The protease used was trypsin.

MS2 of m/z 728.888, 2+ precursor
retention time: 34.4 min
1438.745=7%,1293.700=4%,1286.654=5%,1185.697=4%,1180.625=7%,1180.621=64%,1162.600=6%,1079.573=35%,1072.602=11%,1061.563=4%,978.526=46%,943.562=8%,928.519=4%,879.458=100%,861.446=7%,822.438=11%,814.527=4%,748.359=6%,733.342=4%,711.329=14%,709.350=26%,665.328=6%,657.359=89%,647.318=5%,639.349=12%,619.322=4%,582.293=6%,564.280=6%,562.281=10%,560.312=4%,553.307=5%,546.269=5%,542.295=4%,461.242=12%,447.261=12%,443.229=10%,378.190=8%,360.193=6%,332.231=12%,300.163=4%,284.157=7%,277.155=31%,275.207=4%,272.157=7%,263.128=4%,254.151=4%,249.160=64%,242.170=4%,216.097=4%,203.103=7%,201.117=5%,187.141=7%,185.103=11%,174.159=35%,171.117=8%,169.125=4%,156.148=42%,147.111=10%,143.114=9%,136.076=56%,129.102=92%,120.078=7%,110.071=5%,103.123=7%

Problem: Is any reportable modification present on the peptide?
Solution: No, there is none to report.

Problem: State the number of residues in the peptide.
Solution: 13 amino acid residues.

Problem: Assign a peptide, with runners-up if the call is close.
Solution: {"YLTTVGLFDDGKK": "99%"}

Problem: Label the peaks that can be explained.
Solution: 120.078: immonium F, 129.102: y1-H2O+, 136.076: immonium Y, 147.111: y1+, 203.103: internal-TT, 249.160: a2+, 275.207: y2+, 277.155: b2+, 332.231: y3+, 360.193: b3-H2O+, 447.261: y4+, 461.242: b4-H2O+, 560.312: b5-H2O+, 562.281: y5+, 582.293: y11-NH3++, 647.318: b12-NH3++, 709.350: y6+, 822.438: y7+, 861.446: y8-H2O+, 879.458: y8+, 978.526: y9+, 1061.563: y10-H2O+, 1079.573: y10+, 1162.600: y11-H2O+, 1180.621: y11+, 1293.700: y12+

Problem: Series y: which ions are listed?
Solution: y1, y2, y3, y4, y5, y6, y7, y8, y9, y10, y11 and y12.